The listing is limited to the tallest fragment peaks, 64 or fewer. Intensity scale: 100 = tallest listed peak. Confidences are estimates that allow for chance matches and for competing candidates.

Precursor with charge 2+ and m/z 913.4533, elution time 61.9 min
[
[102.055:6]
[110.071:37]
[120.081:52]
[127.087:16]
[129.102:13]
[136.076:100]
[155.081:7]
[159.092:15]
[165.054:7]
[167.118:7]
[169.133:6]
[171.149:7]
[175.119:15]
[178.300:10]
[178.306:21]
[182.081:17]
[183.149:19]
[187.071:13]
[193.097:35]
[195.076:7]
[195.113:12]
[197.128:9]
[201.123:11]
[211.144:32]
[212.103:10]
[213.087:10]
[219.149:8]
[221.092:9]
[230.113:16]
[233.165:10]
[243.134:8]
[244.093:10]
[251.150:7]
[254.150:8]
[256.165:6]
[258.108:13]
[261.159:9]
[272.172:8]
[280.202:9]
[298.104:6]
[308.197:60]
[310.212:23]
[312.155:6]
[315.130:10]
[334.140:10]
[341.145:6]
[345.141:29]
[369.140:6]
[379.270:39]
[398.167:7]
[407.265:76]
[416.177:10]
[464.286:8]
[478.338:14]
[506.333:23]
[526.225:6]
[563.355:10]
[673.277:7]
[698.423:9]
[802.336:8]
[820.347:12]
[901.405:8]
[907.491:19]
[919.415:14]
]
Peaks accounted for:
- 182.081: y1
- 907.491: y8
- 230.113: b2
- 345.141: b3
- 416.177: b4
- 673.277: b7
- 820.347: b8
- 919.415: b9
- 212.103: b2-H2O
- 213.087: b2-NH3
- 398.167: b4-H2O
- 526.225: b6-H2O
- 802.336: b8-H2O
- 901.405: b9-H2O
- 256.165: internal-VVG
- 258.108: internal-DAA
- 308.197: internal-PPL
- 310.212: internal-PLV
- 315.130: internal-QDA
- 334.140: internal-GEF
- 407.265: internal-VPPL
- 506.333: internal-PPLVV
- 563.355: internal-PPLVVG
- 102.055: imm(E)
- 120.081: imm(F)
- 136.076: imm(Y)
Candidates:
#1 TQDAAGEFVPPLVVGYY (strong, 90%)
Modifications: none
Mass error: -0.7 ppm
Bond coverage: 7 of 16
Specificity: one end was not made by the enzyme
Order not shown by the fragments: T1-Q2, A5-E7, P10-Y16

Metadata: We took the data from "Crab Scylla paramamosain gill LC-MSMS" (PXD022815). The sample analysed here came from Scylla paramamosain. The enzyme used for digestion was trypsin. The instrument in this experiment was Orbitrap Fusion Lumos; ions were fragmented by HCD.